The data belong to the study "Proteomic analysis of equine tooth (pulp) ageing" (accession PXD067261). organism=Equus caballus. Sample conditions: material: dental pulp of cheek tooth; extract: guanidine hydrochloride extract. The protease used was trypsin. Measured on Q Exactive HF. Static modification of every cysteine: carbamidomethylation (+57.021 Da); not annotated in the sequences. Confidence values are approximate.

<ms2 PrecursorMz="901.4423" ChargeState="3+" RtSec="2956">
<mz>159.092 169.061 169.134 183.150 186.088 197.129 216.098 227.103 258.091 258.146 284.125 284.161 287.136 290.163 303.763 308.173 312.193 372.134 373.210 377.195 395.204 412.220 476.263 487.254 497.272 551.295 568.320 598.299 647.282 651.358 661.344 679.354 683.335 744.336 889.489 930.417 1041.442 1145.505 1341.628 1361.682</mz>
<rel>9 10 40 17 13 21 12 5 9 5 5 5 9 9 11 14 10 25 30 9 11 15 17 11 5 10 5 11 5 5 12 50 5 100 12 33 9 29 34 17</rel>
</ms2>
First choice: GLHSVGQPLTGQGEPVSQWPCNPEK
Match confidence: 99%
Elemental formula: C117H180N34O38S
Theoretical neutral mass: 2701.2918 Da
Explained intensity: 93%
Backbone bonds with an ion: 12 of 24
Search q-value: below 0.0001
From protein: Phosphoenolpyruvate carboxykinase [GTP], mitochondrial (PCK2, A0A3Q2GWV9)
Measured neutral mass: 2701.305 Da
Residues whose order the peaks leave open: G1-H3, V5-G6, P8-L9, T10-E14, P15-V16, S17-Q18, P23-K25
Marked peaks: 159.092 immonium W, 169.134 internal-PV-CO, 186.088 internal-GQ, 197.129 internal-PV, 216.098 internal-SQ, 227.103 internal-EP, 258.091 internal-PC, 258.146 y(2)-H2O, 284.125 internal-GEP, 284.161 internal-PVS, 287.136 internal-TGQ, 290.163 b(3)-H2O, 308.173 b(3), 312.193 internal-PLT, 372.134 internal-PCN, 373.210 y(3), 377.195 b(4)-H2O, 395.204 b(4), 412.220 internal-PVSQ, 476.263 b(5)-H2O, 487.254 y(4), 497.272 internal-PLTGQ, 551.295 b(6), 598.299 internal-PVSQW, 647.282 y(5), 651.358 a(7), 661.344 b(7)-H2O, 679.354 b(7), 744.336 y(6), 889.489 b(9), 930.417 y(7), 1041.442 y(8)-NH3, 1145.505 y(9), 1341.628 y(11), 1361.682 b(14)